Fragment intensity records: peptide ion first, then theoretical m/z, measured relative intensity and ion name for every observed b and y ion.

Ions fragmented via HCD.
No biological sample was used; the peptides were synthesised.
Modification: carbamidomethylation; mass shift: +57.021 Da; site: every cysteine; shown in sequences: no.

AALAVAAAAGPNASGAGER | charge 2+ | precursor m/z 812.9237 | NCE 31
  143.081,3 <b2>
  175.119,9 <y1>
  256.166,33 <b3>
  304.162,1 <y2>
  327.203,43 <b4>
  361.183,4 <y3>
  426.271,21 <b5>
  429.707,1 <y9^2>
  432.220,1 <y4>
  458.218,1 <y10^2>
  489.242,4 <y5>
  497.308,20 <b6>
  568.345,23 <b7>
  576.274,6 <y6>
  639.382,18 <b8>
  647.311,3 <y7>
  710.420,5 <b9>
  761.354,1 <y8>
  767.441,2 <b10>
  858.406,44 <y9>
  915.428,100 <y10>
  986.465,59 <y11>
  1057.502,44 <y12>
  1128.539,36 <y13>
  1199.576,44 <y14>
  1298.645,12 <y15>
  1369.682,3 <y16>

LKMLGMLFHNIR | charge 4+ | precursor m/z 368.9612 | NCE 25
  175.119,14 <y1>
  187.117,2 <b3^2>
  242.186,26 <b2>
  267.157,4 <y6^3>
  270.156,90 <y4^2>
  288.203,11 <y2>
  310.837,4 <y7^3>
  343.690,93 <y5^2>
  373.227,26 <b3>
  400.232,100 <y6^2>
  402.246,57 <y3>
  453.918,46 <y11^3>
  465.753,37 <y7^2>
  486.311,3 <b4>
  494.263,88 <y8^2>
  539.305,97 <y4>
  543.332,18 <b5>
  550.805,36 <y9^2>
  616.326,21 <y10^2>
  674.373,12 <b6>
  686.373,71 <y5>
  787.457,2 <b7>
  799.457,25 <y6>
  930.498,2 <y7>
  987.519,7 <y8>

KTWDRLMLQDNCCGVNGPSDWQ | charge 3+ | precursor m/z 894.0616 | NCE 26
  147.076,100 <y1>
  333.156,22 <y2>
  466.245,7 <b7^2>
  522.787,4 <b8^2>
  632.267,10 <y5>
  644.329,4 <b10^2>
  689.289,10 <y6>
  781.366,5 <b12^2>
  800.441,5 <b6>
  803.332,7 <y7>
  861.381,6 <b13^2>
  889.892,17 <b14^2>
  939.426,29 <b15^2>
  996.448,27 <b16^2>
  1024.959,8 <b17^2>
  1117.001,6 <b19^2>
  1174.514,36 <b20^2>
  1267.554,13 <b21^2>

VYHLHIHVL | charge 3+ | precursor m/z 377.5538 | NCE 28
  132.102,69 <y1>
  231.170,42 <y2>
  263.139,9 <b2>
  368.229,64 <y3>
  400.198,20 <b3>
  434.761,89 <y7^2>
  450.746,72 <b7^2>
  481.313,21 <y4>
  500.280,55 <b8^2>
  513.282,14 <b4>
  516.293,100 <y8^2>
  618.372,45 <y5>
  650.341,27 <b5>
  731.456,71 <y6>
  763.425,40 <b6>
  900.484,10 <b7>

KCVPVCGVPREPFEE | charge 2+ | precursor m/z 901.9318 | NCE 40
  148.060,5 <y1>
  289.133,99 <b2>
  388.201,51 <b3>
  424.171,4 <y3>
  485.254,37 <b4>
  521.224,39 <y4>
  584.323,7 <b5>
  650.267,5 <y5>
  806.368,5 <y6>
  903.421,83 <y7>
  1002.489,8 <y8>
  1059.510,41 <y9>
  1219.541,46 <y10>
  1318.610,17 <y11>
  1415.662,100 <y12>
  1514.731,5 <y13>

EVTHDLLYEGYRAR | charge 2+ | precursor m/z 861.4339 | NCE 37
  175.119,75 <y1>
  229.118,21 <b2>
  246.156,26 <y2>
  467.225,31 <b4>
  570.812,100 <y9^2>
  582.252,72 <b5>
  622.342,58 <y5>
  628.325,15 <y10^2>
  695.336,32 <b6>
  696.855,38 <y11^2>
  747.378,30 <y12^2>
  751.385,15 <y6>
  796.913,21 <y13^2>
  808.420,20 <b7>
  914.448,39 <y7>
  971.483,11 <b8>
  1027.532,28 <y8>
  1100.526,13 <b9>
  1140.616,49 <y9>
  1255.643,29 <y10>

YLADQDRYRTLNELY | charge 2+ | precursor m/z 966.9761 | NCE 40
  182.081,66 <y1>
  277.155,100 <b2>
  295.165,21 <y2>
  348.192,18 <b3>
  591.289,26 <b9^2>
  614.328,78 <y9^2>
  735.870,78 <y11^2>
  755.376,16 <b12^2>
  819.897,37 <b13^2>
  828.902,31 <y13^2>
  862.405,32 <b7>
  885.444,73 <y14^2>
  908.484,22 <y7>
  1071.547,26 <y8>

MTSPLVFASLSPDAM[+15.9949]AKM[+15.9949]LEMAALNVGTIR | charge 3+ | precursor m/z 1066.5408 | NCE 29
  175.119,23 <y1>
  446.272,14 <y4>
  530.264,15 <b5>
  629.333,34 <b6>
  659.383,16 <y6>
  772.468,13 <y7>
  776.401,10 <b7>
  843.505,18 <y8>
  847.438,8 <b8>
  926.478,14 <y17^2>
  1032.518,56 <y19^2>
  1045.582,34 <y10>
  1076.034,60 <y20^2>
  1077.020,32 <b20^2>
  1174.625,21 <y11>
  1176.092,67 <y22^2>
  1211.611,67 <y23^2>
  1285.145,100 <y24^2>
  1287.709,14 <y12>
  1334.679,42 <y25^2>

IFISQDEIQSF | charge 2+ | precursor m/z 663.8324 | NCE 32
  166.086,100 <y1>
  253.118,68 <y2>
  261.160,46 <b2>
  374.244,9 <b3>
  381.177,8 <y3>
  461.276,4 <b4>
  589.334,5 <b5>
  704.361,10 <b6>
  833.404,25 <b7>
  946.488,5 <b8>

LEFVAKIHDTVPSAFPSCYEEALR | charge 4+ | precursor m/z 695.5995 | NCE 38
  175.119,84 <y1>
  243.134,100 <b2>
  288.203,8 <y2>
  359.240,36 <y3>
  390.202,33 <b3>
  488.283,67 <y4>
  489.271,14 <b4>
  527.290,11 <b9^2>
  560.308,13 <b5>
  562.756,56 <y9^2>
  577.814,27 <b10^2>
  617.325,82 <y5>
  627.348,20 <b11^2>
  719.390,11 <b13^2>
  780.389,85 <y6>
  940.419,75 <y7>
  1027.451,95 <y8>
  1124.504,98 <y9>
  1154.620,16 <b10>
  1253.689,30 <b11>

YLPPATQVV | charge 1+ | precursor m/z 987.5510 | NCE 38
  118.086,5 <y1>
  217.155,3 <y2>
  277.155,11 <b2>
  345.213,3 <y3>
  614.351,17 <y6>
  711.404,100 <y7>

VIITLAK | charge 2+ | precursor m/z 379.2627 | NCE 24
  147.113,7 <y1>
  213.160,31 <b2>
  218.150,3 <y2>
  273.186,2 <y5^2>
  326.244,1 <b3>
  329.729,2 <y6^2>
  331.234,4 <y3>
  432.282,10 <y4>
  545.366,100 <y5>
  658.450,20 <y6>